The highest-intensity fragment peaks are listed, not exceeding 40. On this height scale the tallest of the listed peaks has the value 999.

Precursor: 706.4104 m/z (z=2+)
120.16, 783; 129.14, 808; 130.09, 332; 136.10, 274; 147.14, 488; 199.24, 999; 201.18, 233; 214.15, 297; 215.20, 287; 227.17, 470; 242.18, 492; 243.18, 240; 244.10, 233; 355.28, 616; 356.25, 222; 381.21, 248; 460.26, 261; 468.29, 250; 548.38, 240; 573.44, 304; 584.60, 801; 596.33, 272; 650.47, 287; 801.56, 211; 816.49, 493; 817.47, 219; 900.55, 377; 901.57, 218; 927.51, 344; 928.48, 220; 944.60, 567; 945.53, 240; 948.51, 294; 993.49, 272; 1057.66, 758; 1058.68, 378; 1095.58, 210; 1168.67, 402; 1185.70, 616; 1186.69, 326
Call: IIQLQNELELAK (prob. 99%)
Calculated monoisotopic mass: 1410.8082 Da
Precursor mass error: -1.4 ppm
Backbone bonds with an ion: 7 of 11
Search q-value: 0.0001
Measured neutral mass: 1410.806 Da
Fragment matches:
- a_2, 199.24
- y_1-H2O, 129.14
- y_9, 1057.66
- b_3, 355.28
- y_10, 1185.70
- y_8, 944.60
- y_7, 816.49
- y_1, 147.14
- b_2, 227.17
- y_10-NH3, 1168.67
- y_9 iso1, 1058.68
- y_10 iso1, 1186.69
- y_5, 573.44
- b_5, 596.33
- y_4, 460.26
- b_4, 468.29
- y_8 iso1, 945.53
- y_2-NH3, 201.18
- y_7 iso1, 817.47

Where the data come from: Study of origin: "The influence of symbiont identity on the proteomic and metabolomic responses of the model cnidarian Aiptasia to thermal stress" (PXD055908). The sample derives from Exaiptasia diaphana. Experimental condition: material: host tissue fraction (symbionts removed). The peptides come from proteins digested with trypsin. The mass spectrometer used was Orbitrap Fusion Lumos, with HCD as the fragmentation method. The fragment scans are low resolution (about ±0.5 m/z).